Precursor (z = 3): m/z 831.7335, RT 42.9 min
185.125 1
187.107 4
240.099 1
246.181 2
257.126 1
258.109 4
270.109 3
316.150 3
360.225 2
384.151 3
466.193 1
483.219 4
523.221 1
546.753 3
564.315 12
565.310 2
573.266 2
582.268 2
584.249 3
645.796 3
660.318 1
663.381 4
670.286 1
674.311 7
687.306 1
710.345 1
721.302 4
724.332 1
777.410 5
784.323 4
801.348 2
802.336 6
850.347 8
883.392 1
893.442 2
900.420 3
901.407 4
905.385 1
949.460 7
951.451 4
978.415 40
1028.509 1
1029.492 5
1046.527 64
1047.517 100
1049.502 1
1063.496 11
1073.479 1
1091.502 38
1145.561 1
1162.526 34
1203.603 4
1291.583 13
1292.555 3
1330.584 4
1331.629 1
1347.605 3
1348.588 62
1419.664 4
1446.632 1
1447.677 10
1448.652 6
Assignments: 246.181 (y2+ +VK) | 360.225 (y3+ +N) | 564.315 (y5+ +GF) | 663.381 (y6+ +V) | 893.442 (y8+ +DN[+0.9840]) | 1047.517 (y10+ +PG) | 1203.603 (y12+ +GV) | 187.107 (b2+ +SV) | 316.150 (b3+ +E) | 584.249 (b5+ +MH) | 721.302 (b6+ +H) | 850.347 (b7+ +E) | 978.415 (b8+ +Q) | 1091.502 (b9+ +L) | 1162.526 (b10+ +A) | 645.796 (b11++ +Q) | 1347.605 (b12+ +G) | 674.311 (b12++) | 1029.492 (y10-H2O+) | 1073.479 (b9-H2O+) | 573.266 (b10-NH3++) | 1330.584 (b12-NH3+) | 1063.496 (a9+) | 240.099 (int. EQ-H2O) | 257.126 (int. AQG) | 258.109 (int. EQ) | 270.109 (int. PGD)
Call: SVEMHHEQLAQGVPGDN[+0.9840]VGFNVK - less likely; or SVEMHHEQLAQ[+0.9840]GVPGDNVGFNVK - less likely
The peaks do not settle the modification site.
Measured neutral mass: 2492.179 Da

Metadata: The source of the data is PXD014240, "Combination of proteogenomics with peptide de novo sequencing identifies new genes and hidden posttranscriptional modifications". The sample was obtained from Sordaria macrospora. Sample details: strain: R19027 (wild type); genotype: wild type; genome: PRJNA391581; material: mycelium; time: 7 days; medium: BMM liquid medium; method: trypsin digestion, pH 8. Digest: trypsin.